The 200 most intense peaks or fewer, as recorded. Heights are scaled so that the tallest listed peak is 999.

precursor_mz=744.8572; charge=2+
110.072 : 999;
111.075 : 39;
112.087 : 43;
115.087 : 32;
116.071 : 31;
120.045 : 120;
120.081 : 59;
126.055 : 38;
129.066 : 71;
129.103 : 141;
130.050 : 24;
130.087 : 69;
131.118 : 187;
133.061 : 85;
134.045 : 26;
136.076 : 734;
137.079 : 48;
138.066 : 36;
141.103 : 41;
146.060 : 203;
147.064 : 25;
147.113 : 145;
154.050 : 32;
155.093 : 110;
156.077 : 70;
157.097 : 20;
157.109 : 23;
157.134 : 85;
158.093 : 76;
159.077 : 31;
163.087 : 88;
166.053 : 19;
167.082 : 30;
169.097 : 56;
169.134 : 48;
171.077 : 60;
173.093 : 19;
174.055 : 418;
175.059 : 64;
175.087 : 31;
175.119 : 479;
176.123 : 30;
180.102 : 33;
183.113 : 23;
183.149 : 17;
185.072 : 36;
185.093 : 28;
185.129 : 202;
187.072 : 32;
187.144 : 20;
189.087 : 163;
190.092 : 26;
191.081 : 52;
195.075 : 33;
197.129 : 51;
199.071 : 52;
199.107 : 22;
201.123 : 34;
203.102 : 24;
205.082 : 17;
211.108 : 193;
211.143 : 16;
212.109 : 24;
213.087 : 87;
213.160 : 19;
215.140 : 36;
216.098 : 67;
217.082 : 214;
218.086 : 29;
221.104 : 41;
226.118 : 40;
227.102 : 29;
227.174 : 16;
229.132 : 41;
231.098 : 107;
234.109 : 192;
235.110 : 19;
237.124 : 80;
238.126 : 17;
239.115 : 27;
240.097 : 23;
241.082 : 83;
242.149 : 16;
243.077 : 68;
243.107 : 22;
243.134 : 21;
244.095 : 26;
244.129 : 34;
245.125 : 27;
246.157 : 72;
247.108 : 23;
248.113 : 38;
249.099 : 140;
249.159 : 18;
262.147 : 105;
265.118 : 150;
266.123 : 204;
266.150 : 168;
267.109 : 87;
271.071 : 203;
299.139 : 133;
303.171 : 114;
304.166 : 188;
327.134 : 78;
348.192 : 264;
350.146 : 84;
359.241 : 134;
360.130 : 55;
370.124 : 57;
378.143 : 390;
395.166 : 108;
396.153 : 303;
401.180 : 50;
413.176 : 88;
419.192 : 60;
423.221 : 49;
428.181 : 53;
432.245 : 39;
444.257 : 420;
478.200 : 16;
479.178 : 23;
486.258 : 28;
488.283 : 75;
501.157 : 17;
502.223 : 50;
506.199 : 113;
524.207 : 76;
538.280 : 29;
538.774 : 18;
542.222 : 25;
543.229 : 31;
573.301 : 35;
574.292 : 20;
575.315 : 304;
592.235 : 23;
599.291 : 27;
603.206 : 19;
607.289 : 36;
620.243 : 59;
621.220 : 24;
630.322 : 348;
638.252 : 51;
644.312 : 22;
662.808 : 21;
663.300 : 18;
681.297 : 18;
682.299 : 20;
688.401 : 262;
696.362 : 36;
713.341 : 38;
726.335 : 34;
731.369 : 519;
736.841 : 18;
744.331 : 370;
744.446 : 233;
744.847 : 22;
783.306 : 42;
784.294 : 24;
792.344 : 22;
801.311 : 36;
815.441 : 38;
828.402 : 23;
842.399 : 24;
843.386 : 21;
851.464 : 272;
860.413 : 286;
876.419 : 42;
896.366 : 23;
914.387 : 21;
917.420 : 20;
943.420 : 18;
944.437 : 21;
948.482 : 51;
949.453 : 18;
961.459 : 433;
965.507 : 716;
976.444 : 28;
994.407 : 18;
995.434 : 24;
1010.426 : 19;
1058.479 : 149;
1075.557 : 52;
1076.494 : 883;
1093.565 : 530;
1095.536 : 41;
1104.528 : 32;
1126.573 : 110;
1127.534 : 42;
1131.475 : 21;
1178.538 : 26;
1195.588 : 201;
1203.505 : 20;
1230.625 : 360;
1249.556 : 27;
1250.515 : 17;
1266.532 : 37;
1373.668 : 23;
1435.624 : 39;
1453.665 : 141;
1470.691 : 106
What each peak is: {"175.119": "y1 +R", "246.157": "y2 +A", "359.241": "y3 +L", "488.283": "y4 +E", "575.315": "y5 +S", "688.401": "y6 +I", "851.464": "y7 +Y", "965.507": "y8 +N", "1093.565": "y9 +Q", "1230.625": "y10 +H", "396.153": "b3 +EEH", "524.207": "b4 +Q", "638.252": "b5 +N", "801.311": "b6 +Y", "157.109": "y1-H2O", "158.093": "y1-NH3", "229.132": "y2-NH3", "948.482": "y8-NH3", "1075.557": "y9-H2O", "538.280": "y9-H2O^2", "538.774": "y9-NH3^2", "241.082": "b2-H2O", "378.143": "b3-H2O", "506.199": "b4-H2O", "620.243": "b5-H2O", "783.306": "b6-H2O", "784.294": "b6-NH3", "231.098": "a2", "395.166": "int EHQ", "543.229": "int HQNY", "110.072": "H immonium", "112.087": "R-NH3 immonium", "136.076": "Y immonium", "111.075": "H immonium 13C", "137.079": "Y immonium 13C", "176.123": "y1 13C"}
ID: EEHQNYISELAR
ID confidence: 99%
Formula: C63H97N19O23; Calculated monoisotopic mass: 1487.7005 Da; Matched intensity: 35%; Neutral mass: 1487.700 Da

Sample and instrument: The study's record names Spodoptera frugiperda and Trichoplusia ni. Sample details: strain: Sf21; material: cells; extract: tryptic peptides, high pH reversed-phase prefractionated; method: MaxQuant Andromeda peak list, HCD FTMS. The proteins had been digested by trypsin. Fragment m/z values are singly charged equivalents where a charge could be assigned, and as recorded otherwise.